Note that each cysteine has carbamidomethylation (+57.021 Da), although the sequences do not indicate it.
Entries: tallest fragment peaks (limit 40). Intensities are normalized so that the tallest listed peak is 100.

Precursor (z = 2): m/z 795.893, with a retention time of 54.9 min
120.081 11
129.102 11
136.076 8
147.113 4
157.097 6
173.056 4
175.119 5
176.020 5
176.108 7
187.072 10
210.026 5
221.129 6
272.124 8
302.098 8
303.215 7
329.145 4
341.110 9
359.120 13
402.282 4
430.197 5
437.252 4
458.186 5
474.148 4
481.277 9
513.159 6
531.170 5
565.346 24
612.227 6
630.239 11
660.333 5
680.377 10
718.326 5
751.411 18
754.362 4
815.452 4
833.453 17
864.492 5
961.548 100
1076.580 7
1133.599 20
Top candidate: VGDGEGDPLADYVRK
Reliability: very high, 99%
Runners-up: n/a
Precursor neutral mass: 1589.771 Da | Stretches of unproven order: V1-G2
Ion assignments:
a2: 129.102
immonium Y: 136.076
y1: 147.113
b2: 157.097
GD internal: 173.056
GE internal: 187.072
b3: 272.124
DGE internal: 302.098
y2: 303.215
b4: 329.145
GDGE internal: 359.120
y3: 402.282
a5: 430.197
b5: 458.186
y8^2+: 481.277
y4: 565.346
b7-18: 612.227
b7: 630.239
y12^2+: 660.333
y5: 680.377
y6: 751.411
y7: 864.492
y8: 961.548
y9: 1076.580
y10: 1133.599

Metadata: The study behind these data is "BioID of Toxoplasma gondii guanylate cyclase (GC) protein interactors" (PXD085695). The sample was taken from Toxoplasma gondii RH. Proteins were subjected to digestion with trypsin. Which instrument? Q Exactive.